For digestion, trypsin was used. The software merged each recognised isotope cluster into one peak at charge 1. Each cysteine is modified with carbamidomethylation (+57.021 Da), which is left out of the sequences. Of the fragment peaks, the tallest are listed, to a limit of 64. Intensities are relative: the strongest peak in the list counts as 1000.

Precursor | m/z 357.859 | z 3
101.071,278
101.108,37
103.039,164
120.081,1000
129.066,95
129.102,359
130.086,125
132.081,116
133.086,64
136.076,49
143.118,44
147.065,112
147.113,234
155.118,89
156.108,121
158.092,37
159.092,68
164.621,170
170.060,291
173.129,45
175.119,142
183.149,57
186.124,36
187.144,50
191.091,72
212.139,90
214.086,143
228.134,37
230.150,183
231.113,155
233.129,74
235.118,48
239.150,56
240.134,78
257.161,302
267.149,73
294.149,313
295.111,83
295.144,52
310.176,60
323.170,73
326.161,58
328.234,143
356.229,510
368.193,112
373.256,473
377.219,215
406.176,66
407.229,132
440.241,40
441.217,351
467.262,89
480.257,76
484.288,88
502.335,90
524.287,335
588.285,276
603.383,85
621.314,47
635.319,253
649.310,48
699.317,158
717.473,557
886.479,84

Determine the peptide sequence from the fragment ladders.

For the precursor at m/z 357.859 in charge state 3+, the neutral mass is 1070.555 Da.

From the C-terminus, the y series, with water plus one proton (19.018) as its origin:
y1 147.113: +128.095 = K
y2 294.149: +147.036 = M(+15.99)
y3 441.217: +147.068 = F
y4 588.285: +147.068 = F
From the end of the y ladder to the whole peptide (MH+): 483.28 = a gap of unknown composition

b ladder (N-terminus first), start = proton (1.007):
b2 186.124: +185.117 = tentatively G + K, order unknown
b3 257.161: +71.037 = A
b4 356.229: +99.068 = V
b5 484.288: +128.059 = Q

So far the sequence reads [185.117 Da]AVQFFM(+15.99)K, with masses in place of the unread parts.

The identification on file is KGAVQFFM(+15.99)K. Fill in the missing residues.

185.117: KG, 185.116 by calculation
Peptide mass: 1070.558 Da (calculated).

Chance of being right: 0.99
Peak assignments: 147.113 [y_1] | 294.149 [y_2] | 441.217 [y_3] | 588.285 [y_4] | 186.124 [b_2] | 257.161 [b_3] | 356.229 [b_4] | 484.288 [b_5] | 129.102 [y_1-H2O] | 130.086 [y_1-NH3] | 230.150 [y_2-CH4SO] | 377.219 [y_3-CH4SO] | 524.287 [y_4-CH4SO] | 699.317 [y_5-NH3] | 239.150 [b_3-H2O] | 240.134 [b_3-NH3] | 120.081 [b_3-H2O²⁺] | 467.262 [b_5-NH3] | 101.108 [a_1] | 328.234 [a_4] | 228.134 [internal-GAV] | 101.071 [Q immonium]